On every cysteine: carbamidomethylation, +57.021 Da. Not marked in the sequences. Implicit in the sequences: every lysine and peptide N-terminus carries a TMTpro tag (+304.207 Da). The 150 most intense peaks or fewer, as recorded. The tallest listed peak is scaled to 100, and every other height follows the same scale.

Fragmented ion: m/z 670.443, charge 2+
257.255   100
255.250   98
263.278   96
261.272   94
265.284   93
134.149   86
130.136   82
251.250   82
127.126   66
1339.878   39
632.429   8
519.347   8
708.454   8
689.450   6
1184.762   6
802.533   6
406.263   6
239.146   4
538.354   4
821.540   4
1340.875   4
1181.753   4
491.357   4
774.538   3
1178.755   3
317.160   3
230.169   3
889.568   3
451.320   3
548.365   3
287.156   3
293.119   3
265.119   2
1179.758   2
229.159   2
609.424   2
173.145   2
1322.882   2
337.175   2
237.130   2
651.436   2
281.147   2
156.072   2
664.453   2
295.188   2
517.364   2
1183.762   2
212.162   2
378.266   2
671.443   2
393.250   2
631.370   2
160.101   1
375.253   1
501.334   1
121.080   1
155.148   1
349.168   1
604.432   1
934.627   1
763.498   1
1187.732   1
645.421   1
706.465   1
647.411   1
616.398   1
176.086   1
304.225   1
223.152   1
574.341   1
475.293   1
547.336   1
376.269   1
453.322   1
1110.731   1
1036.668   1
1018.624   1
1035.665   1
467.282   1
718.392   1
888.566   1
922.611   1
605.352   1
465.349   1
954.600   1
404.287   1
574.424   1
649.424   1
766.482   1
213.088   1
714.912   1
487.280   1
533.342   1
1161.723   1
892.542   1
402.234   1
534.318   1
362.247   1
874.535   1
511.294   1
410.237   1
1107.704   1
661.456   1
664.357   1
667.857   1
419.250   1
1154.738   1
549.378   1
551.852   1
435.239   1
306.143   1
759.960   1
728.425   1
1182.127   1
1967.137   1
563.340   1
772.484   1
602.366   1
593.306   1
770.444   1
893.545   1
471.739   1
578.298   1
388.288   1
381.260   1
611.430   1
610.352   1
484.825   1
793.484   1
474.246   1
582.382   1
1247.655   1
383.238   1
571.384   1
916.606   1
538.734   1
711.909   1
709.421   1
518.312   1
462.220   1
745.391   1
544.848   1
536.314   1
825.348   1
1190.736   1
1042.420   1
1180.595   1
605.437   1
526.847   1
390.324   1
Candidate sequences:
1) TLLGLSK [90%]
Formula: C49[13C]14H112N10[15N]4O16
Share of listed intensity explained: 34%
Bond coverage: 6 of 6
Precursor neutral mass: 1338.871 Da
Order taken from the database: none
Matched peaks:
451.320 → y1
538.354 → y2
651.436 → y3
708.454 → y4
821.540 → y5
934.627 → y6
406.263 → b1
519.347 → b2
632.429 → b3
689.450 → b4
802.533 → b5
889.568 → b6
916.606 → y6-H2O
501.334 → b2-H2O
378.266 → a1
491.357 → a2
604.432 → a3
661.456 → a4
774.538 → a5
1339.878 → p
127.126 → reporter
130.136 → reporter
134.149 → reporter
605.437 → a3 isotope
1340.875 → p isotope

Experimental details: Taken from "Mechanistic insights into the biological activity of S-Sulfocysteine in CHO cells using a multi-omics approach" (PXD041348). Source species: Cricetulus griseus. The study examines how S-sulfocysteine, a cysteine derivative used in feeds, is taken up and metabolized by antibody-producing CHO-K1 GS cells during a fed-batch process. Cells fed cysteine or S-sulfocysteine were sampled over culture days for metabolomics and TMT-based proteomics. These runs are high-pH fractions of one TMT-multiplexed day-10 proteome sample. Experimental condition: run type: fraction series; strain: CHO-K1 GS; material: cells; extract: tryptic peptides, high pH reversed-phase fraction; fraction: fraction 4. For digestion, trypsin was used. Instrument | timsTOF Pro.